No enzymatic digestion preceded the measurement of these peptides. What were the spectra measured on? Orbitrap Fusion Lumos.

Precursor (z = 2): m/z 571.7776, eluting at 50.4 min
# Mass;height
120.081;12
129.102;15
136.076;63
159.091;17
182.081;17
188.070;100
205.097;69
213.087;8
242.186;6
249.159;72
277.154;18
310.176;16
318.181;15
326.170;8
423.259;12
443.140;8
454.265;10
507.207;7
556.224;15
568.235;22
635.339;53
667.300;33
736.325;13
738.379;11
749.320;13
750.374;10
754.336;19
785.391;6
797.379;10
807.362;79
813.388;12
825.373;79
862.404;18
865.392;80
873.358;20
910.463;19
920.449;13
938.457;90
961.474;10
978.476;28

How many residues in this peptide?
10 amino acid residues.

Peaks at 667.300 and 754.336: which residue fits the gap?
The spacing of 87.036 matches serine (S), whose residue mass is 87.032.

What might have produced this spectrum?
AETHEVSALW, probability 0.99

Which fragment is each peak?
938.46,b9
825.37,b8
807.36,b8-H2O
205.10,y1
667.30,b6
568.24,b5
754.34,b7
910.46,a9
159.09,W immonium
318.18,y2
736.33,b7-H2O
920.45,b9-H2O
797.38,a8
Likely interfering peptide: YLDDPDLKY/2 at m/z 571.27, with y1 182.08, b2 277.15, y2 310.18, y3 423.26, b4 507.21, y5 635.34, y7 865.39, y8 978.48